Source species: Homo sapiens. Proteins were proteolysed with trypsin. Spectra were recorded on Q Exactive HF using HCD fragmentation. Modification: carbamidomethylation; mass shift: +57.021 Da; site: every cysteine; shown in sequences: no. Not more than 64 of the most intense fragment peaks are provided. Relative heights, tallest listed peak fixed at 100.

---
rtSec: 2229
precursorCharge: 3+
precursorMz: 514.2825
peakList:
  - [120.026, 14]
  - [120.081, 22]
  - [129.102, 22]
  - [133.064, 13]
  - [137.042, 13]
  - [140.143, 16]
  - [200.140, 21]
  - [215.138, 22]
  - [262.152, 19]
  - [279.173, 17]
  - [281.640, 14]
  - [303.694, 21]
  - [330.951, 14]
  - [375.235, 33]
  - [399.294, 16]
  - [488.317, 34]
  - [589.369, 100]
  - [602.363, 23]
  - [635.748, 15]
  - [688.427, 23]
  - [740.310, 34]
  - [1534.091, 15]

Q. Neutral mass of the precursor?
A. By the relation M = (m/z − 1.00728) × 3, M is 1539.826 Da.

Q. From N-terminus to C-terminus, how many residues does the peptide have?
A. 13 amino acid residues.

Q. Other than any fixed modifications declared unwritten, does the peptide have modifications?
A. No modification to report.

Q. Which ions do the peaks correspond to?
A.
* 262.152 = y2
* 375.235 = y3
* 488.317 = y4
* 589.369 = y5
* 688.427 = y6
* 740.310 = b6
* 200.140 = a2
* 215.138 = int TL

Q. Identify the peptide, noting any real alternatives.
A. {"NLSHCQLVTLISR": "99%"}

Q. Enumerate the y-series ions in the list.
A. y2, y3, y4, y5 and y6.

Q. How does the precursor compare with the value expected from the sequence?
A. Using the theoretical m/z of 514.2803, one obtains an error of +4.2 ppm.